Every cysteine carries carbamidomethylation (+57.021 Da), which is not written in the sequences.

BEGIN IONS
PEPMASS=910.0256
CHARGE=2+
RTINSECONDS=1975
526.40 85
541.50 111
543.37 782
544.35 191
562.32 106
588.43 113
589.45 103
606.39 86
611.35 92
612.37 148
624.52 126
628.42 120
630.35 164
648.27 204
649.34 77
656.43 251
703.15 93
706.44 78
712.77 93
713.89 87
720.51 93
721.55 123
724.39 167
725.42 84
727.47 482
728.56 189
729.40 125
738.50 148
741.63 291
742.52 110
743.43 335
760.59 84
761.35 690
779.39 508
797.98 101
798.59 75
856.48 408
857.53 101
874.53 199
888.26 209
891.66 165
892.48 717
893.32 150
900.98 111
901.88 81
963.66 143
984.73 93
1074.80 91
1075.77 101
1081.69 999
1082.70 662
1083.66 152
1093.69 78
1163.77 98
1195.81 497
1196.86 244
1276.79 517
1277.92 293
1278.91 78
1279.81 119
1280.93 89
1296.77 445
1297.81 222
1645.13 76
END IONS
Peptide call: [Gln->pyro-Glu]-QLIGKTNPKEALPGTIR (secure, 99%)
Formula: C81H139N23O24
Mass error: +0.2 ppm
Share of listed intensity explained: 58%
Backbone bonds with an ion: 11 of 16
Protein match: Nucleoside diphosphate kinase (ndk, P31103)
Observed mass: 1818.037 Da
Order not fixed by the main ion series: Q1-L2, G4-K5, P13-I16
Matched peaks:
526.40 → y5-NH3
541.50 → y10++
543.37 → y5
544.35 → y5 M+1
606.39 → b6-H2O
624.52 → b6
656.43 → y6
720.51 → b7-H2O
721.55 → b7-NH3
727.47 → y7
728.56 → y7 M+1
738.50 → b7
741.63 → y14++
797.98 → y15++
856.48 → y8
857.53 → y8 M+1
900.98 → p-H2O++
963.66 → b9
984.73 → y9
1081.69 → y10
1082.70 → y10 M+1
1163.77 → b11
1195.81 → y11
1196.86 → y11 M+1
1276.79 → b12
1277.92 → b12 M+1
1296.77 → y12
1297.81 → y12 M+1
1645.13 → b16

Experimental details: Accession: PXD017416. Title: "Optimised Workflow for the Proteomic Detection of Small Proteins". Sample origin: Bacillus subtilis subsp. subtilis str. 168. Experimental condition: strain: 168 trp+; material: cells (intracellular proteins); extract: Arg-C digest; method: LTQ Orbitrap Elite, CID. Fragmentation used: CID. Fragment masses are of low resolution, good to about 0.5 m/z.